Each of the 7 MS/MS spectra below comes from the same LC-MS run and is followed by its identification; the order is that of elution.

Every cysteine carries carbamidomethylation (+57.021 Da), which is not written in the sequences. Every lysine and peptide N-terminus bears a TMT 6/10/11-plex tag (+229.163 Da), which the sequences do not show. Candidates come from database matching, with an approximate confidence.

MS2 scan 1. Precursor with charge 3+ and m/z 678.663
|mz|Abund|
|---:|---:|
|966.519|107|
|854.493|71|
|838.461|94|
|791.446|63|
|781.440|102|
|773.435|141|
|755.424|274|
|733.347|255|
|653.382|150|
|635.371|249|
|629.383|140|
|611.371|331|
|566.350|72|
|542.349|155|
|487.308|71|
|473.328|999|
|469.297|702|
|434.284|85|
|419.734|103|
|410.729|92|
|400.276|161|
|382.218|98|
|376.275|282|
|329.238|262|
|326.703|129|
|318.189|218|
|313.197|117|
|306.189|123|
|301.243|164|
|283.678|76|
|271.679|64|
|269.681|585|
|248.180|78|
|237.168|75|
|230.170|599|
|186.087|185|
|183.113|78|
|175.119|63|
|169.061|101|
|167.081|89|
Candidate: VAS(ph)PSQGQVGSSS(ph)PK
P(correct): 95%
Protein: Plakophilin-4 (PKP4, Q99569)
Taxon: Homo sapiens
Precursor neutral mass: 2032.967 Da
Explained peaks: 473.33 [y2], 469.30 [b3-H3PO4], 230.17 [intact tag], 376.28 [y1], 329.24 [b1], 733.35 [b5-H2O], 186.09 [int QG], 301.24 [a1], 400.28 [b2], 542.35 [y3-H3PO4], 653.38 [b5-H3PO4], 773.44 [y6-H3PO4], 629.38 [y4-H3PO4], 966.52 [b8-H3PO4], 781.44 [b6-H3PO4], 838.46 [b7-H3PO4], 237.17 [y2^2], 566.35 [b4-H3PO4], 271.68 [y3-H3PO4^2]

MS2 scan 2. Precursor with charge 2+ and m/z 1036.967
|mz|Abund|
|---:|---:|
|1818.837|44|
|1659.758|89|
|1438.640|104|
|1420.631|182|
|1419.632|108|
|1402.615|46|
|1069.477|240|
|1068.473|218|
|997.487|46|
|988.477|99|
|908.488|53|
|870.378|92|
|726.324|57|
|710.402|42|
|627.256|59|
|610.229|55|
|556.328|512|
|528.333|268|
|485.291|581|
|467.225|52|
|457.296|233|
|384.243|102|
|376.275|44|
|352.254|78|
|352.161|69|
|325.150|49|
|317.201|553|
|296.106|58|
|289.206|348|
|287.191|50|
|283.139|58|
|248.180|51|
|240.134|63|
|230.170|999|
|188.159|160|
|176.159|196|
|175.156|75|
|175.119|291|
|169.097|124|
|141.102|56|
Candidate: SPAAPGQS(ph)PTGSVCYER
P(correct): 99%
Protein: Cold shock domain-containing protein E1 (CSDE1, O75534)
Taxon: Homo sapiens
Precursor neutral mass: 2071.919 Da
Explained peaks: 230.17 [intact tag], 485.29 [b3], 317.20 [b1], 556.33 [b4], 289.21 [a1], 175.12 [y1], 528.33 [a4], 1069.48 [y9 iso1], 457.30 [a3], 1068.47 [y9], 1420.63 [y13-H3PO4 iso1], 169.10 [int PA], 1419.63 [y13-H3PO4], 870.38 [y7], 240.13 [int PAA], 627.26 [y4], 283.14 [int PGQ], 726.32 [y5], 141.10 [int PA-CO], 610.23 [y4-NH3], 467.23 [y3], 710.40 [b6]

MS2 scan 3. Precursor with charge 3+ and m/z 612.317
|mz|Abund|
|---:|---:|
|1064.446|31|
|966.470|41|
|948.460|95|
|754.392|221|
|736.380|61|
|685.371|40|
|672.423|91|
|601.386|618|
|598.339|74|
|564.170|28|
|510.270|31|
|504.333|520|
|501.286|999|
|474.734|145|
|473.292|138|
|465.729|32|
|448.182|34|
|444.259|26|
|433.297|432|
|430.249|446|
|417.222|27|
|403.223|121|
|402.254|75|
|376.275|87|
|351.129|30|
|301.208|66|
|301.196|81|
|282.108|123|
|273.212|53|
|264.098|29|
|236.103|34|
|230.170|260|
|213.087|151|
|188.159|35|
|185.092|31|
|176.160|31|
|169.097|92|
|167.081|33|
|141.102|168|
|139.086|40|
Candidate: AEAPSS(ph)PDVAPAGK
P(correct): 98%
Protein: PHD and RING finger domain-containing protein 1 (PHRF1, Q9P1Y6)
Taxon: Homo sapiens
Precursor neutral mass: 1833.929 Da
Explained peaks: 501.29 [b3], 601.39 [y4], 504.33 [y3], 430.25 [b2], 433.30 [y2], 230.17 [intact tag], 754.39 [b6-H3PO4], 141.10 [int AP-CO], 213.09 [int PD], 473.29 [a3], 169.10 [int AP], 672.42 [y5], 376.28 [y1], 301.20 [y4^2], 402.25 [a2], 598.34 [b4], 301.21 [b1], 273.21 [a1], 966.47 [b8-H3PO4], 685.37 [b5], 167.08 [int PS-H2O], 1064.45 [b8], 185.09 [int PS], 564.17 [int PSS(ph)PD]

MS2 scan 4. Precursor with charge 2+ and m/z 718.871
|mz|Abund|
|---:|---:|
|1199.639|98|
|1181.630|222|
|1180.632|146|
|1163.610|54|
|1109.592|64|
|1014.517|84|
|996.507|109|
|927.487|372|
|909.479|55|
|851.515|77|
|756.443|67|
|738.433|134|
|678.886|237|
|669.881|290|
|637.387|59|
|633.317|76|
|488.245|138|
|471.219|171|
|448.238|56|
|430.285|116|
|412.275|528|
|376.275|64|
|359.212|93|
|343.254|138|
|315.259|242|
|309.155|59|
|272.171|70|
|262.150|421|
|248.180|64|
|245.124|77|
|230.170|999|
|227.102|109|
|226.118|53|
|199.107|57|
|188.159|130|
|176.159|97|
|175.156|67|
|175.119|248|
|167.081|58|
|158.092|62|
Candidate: IS(ph)PGATLPESR
P(correct): 99%
Protein: RBBP8 N-terminal-like protein (RBBP8NL, Q8NC74)
Taxon: Homo sapiens
Precursor neutral mass: 1435.727 Da
Explained peaks: 230.17 [intact tag], 412.28 [b2-H3PO4], 262.15 [y2], 927.49 [y9], 669.88 [p-H3PO4^2], 175.12 [y1], 315.26 [a1], 471.22 [y4-NH3], 343.25 [b1], 488.25 [y4], 738.43 [b6-H3PO4], 227.10 [int PE], 996.51 [y10-H3PO4], 245.12 [y2-NH3], 851.52 [b7-H3PO4], 158.09 [y1-NH3], 637.39 [b5-H3PO4], 199.11 [int PE-CO], 909.48 [y9-H2O], 226.12 [int PGA]

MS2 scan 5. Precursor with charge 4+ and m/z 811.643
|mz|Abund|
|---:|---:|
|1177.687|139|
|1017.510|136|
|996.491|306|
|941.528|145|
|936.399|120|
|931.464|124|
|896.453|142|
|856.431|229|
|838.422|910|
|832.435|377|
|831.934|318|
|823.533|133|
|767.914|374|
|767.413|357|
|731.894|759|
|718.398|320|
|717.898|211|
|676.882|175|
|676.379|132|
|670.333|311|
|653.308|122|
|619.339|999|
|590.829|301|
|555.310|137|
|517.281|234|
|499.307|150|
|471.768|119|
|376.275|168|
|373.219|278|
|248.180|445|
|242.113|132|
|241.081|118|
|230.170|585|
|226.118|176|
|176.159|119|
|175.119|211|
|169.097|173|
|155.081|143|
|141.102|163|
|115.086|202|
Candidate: ISREPEPAAGPQAEESATVSAPAPMS(ph)PTR
P(correct): 90%
Protein: Sodium channel modifier 1 (SCNM1, Q9BWG6)
Taxon: Homo sapiens
Precursor neutral mass: 3242.543 Da
Explained peaks: 619.34 [b10^2], 838.42 [y8-H3PO4], 731.89 [b12^2], 230.17 [intact tag], 832.44 [b14^2 iso1], 767.91 [b13^2 iso1], 767.41 [b13^2], 831.93 [b14^2], 670.33 [y6-H3PO4], 996.49 [y10-H3PO4], 590.83 [b9^2], 373.22 [y3], 175.12 [y1], 226.12 [int PQ], 169.10 [int PA], 141.10 [int PA-CO], 941.53 [b6], 155.08 [int GP], 896.45 [b15^2], 555.31 [b8^2], 1017.51 [b18-NH3^2], 931.46 [b16-NH3^2], 936.40 [y8]

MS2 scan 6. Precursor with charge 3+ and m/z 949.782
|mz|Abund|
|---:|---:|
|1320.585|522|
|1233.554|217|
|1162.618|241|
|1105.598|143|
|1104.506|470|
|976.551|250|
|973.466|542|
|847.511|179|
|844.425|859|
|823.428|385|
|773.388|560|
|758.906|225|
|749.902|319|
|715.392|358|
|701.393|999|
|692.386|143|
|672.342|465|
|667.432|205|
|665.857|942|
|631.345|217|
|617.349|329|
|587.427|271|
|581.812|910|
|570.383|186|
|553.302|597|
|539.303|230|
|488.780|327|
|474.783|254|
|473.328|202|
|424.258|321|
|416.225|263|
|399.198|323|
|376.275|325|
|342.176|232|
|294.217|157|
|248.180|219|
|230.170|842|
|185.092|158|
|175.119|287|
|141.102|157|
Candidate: KMEEEGVS(ph)VSEMEATGAQGPSR
P(correct): 99%
Protein: Centromere protein T (CENPT, Q96BT3)
Taxon: Homo sapiens
Precursor neutral mass: 2846.324 Da
Explained peaks: 665.86 [b8-H3PO4^2], 581.81 [b6^2], 844.43 [y9], 230.17 [intact tag], 553.30 [b5^2], 773.39 [y8], 973.47 [y10], 1320.59 [y13], 1104.51 [y11], 672.34 [y7], 823.43 [b11-H3PO4^2], 715.39 [b9-H3PO4^2], 488.78 [b4^2], 399.20 [y4-NH3], 424.26 [b3^2], 175.12 [y1], 587.43 [b1], 416.23 [y4], 976.55 [b4], 1162.62 [b6], 342.18 [y3-NH3], 758.91 [b10-H3PO4^2], 631.35 [b7^2], 1233.55 [y12], 847.51 [b3], 185.09 [int PS], 294.22 [b1^2], 1105.60 [b5]

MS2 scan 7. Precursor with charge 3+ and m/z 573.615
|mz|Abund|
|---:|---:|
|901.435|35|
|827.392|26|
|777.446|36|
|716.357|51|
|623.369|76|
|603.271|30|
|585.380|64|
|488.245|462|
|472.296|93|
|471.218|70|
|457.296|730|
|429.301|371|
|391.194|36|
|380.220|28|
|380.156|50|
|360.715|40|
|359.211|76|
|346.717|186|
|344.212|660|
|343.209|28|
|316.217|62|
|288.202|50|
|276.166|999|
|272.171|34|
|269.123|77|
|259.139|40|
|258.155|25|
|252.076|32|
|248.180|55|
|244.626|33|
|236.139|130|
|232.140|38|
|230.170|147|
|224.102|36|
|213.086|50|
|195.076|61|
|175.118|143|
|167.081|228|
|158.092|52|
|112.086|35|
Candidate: NIPS(ph)PGQLDPDTR
P(correct): 99%
Protein: Chromodomain-helicase-DNA-binding protein 7 (CHD7, Q9P2D1)
Taxon: Homo sapiens
Precursor neutral mass: 1717.823 Da
Explained peaks: 276.17 [y2], 457.30 [b2], 344.21 [b1], 488.25 [y4], 429.30 [a2], 230.17 [intact tag], 175.12 [y1], 623.37 [b4-H3PO4], 471.22 [y4-NH3], 316.22 [a1], 158.09 [y1-NH3], 716.36 [y6], 213.09 [int DP], 259.14 [y2-NH3], 777.45 [b6-H3PO4], 391.19 [y3], 112.09 [imm R-NH3], 901.44 [y8], 244.63 [y4^2], 603.27 [y5], 827.39 [y7-NH3], 258.16 [y2-H2O]

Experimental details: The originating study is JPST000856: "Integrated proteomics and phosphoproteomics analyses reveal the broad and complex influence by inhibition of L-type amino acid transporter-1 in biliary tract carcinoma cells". Taxon: Homo sapiens. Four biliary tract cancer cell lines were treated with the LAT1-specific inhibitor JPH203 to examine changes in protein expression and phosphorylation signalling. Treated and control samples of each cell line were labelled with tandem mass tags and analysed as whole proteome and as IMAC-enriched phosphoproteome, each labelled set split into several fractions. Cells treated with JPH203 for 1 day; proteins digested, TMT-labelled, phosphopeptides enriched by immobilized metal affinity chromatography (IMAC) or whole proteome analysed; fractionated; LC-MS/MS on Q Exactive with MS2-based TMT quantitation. Sample details: strain: KKU-213; material: biliary tract cancer cells; extract: IMAC phosphopeptide enrichment. enzyme=trypsin. Which instrument? Q Exactive.